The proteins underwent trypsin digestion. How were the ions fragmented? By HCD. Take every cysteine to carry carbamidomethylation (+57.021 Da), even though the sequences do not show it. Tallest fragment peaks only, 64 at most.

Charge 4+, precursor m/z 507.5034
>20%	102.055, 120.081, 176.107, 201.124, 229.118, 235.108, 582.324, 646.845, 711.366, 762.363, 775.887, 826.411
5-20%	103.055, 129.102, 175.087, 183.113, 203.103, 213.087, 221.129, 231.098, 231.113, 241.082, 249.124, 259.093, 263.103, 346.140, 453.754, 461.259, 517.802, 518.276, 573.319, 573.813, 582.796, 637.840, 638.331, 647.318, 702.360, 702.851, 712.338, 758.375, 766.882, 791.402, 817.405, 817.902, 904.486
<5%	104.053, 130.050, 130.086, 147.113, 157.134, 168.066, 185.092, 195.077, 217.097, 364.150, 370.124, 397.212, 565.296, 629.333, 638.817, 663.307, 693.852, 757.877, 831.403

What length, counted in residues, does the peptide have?
Length: 16 residues.

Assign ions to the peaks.
147.113  y(1)
565.296  y(4)
461.259  y(7)²⁺
517.802  y(8)²⁺
582.324  y(9)²⁺
646.845  y(10)²⁺
711.366  y(11)²⁺
775.887  y(12)²⁺
826.411  y(13)²⁺
229.118  b(2)
129.102  y(1)-H2O
130.086  y(1)-NH3
791.402  y(6)-NH3
904.486  y(7)-NH3
573.319  y(9)-H2O²⁺
573.813  y(9)-NH3²⁺
637.840  y(10)-H2O²⁺
638.331  y(10)-NH3²⁺
702.360  y(11)-H2O²⁺
702.851  y(11)-NH3²⁺
766.882  y(12)-H2O²⁺
817.405  y(13)-H2O²⁺
817.902  y(13)-NH3²⁺
201.124  a(2)
203.103  int TE-CO
213.087  int TE-H2O
221.129  int FT-CO
231.098  int TE
231.113  int FT-H2O
235.108  int DF-CO
241.082  int EE-H2O
249.124  int FT
259.093  int EE
263.103  int DF
346.140  int DFT-H2O
364.150  int DFT
102.055  imm E
104.053  imm M
120.081  imm F

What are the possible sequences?
LDFTEEEELLSRRMMK, 99%

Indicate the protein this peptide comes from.
Acylcarnitine hydrolase (Ces2c, Q91WG0), residues 476 to 491.

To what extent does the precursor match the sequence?
The m/z calculates to 507.5039, so the error is -0.9 ppm.